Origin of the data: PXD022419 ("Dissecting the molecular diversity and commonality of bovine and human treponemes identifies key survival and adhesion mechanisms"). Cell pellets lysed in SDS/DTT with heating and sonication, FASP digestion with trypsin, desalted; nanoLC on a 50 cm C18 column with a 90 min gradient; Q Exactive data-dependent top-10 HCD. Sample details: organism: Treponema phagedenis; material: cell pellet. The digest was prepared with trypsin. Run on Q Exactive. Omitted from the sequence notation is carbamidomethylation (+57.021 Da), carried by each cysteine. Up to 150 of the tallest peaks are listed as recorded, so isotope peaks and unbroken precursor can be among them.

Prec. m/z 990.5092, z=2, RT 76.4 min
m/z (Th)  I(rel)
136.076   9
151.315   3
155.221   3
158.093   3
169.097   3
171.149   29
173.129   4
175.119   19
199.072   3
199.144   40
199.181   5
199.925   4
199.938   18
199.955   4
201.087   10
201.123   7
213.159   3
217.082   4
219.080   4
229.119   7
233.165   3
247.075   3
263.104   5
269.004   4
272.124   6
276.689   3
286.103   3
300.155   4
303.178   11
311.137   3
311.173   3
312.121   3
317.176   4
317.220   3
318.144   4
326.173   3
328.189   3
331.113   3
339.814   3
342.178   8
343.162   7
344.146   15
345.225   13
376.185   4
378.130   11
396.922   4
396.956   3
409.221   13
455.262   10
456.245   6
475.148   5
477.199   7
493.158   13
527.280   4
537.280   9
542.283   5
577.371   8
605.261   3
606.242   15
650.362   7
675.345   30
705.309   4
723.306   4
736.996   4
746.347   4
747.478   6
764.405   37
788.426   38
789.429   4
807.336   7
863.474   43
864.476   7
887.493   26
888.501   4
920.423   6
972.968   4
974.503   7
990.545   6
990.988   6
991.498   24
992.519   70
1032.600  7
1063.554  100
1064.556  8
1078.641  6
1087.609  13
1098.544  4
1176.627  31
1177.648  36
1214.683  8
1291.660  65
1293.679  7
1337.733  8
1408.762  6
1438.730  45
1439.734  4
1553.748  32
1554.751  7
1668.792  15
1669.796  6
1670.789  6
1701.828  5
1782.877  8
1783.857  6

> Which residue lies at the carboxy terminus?
Arginine, symbol R.

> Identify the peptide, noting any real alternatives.
VVIDDFDLAEVNLQSFR
Match confidence: high

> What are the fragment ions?
| m/z | ion |
|---|---|
| 175.119 | y1 |
| 409.221 | y3 |
| 537.280 | y4 |
| 650.362 | y5 |
| 764.405 | y6 |
| 863.474 | y7 |
| 992.519 | y8 |
| 1063.554 | y9 |
| 1176.627 | y10 |
| 1291.660 | y11 |
| 1438.730 | y12 |
| 1553.748 | y13 |
| 1668.792 | y14 |
| 199.144 | b2 |
| 542.283 | b5 |
| 158.093 | y1-NH3 |
| 974.503 | y8-H2O |
| 171.149 | a2 |
| 201.087 | int. AE |
| 201.123 | int. ID-CO |
| 213.159 | int. VI |
| 229.119 | int. ID |
| 263.104 | int. DF |
| 300.155 | int. DLA |
| 328.189 | int. VID |
| 343.162 | int. EVN |
| 344.146 | int. IDD |
| 376.185 | int. FDL |
| 378.130 | int. DDF |
| 455.262 | int. VNLQ |
| 456.245 | int. EVNL |
| 493.158 | int. DDFD |
| 864.476 | y7 13C |
| 1064.556 | y9 13C |
| 1439.734 | y12 13C |
| 1554.751 | y13 13C |
| 1669.796 | y14 13C |
| 1670.789 | y14 13C2 |

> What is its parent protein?
ABC transporter ATP-binding protein (FUT82_08975, A0AAE6M8V1, Treponema phagedenis), residues 416 to 432; it is shared, with other genes numbering 1.

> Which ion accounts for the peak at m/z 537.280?
Ion: y4. m/z: 537.280. Corresponds to the last 4 residues (QSFR), charge 1+.

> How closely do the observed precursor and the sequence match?
Error +1.9 ppm vs. calculated m/z 990.5073.

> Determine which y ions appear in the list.
y1, y3, y4, y5, y6, y7, y8, y9, y10, y11, y12, y13 and y14.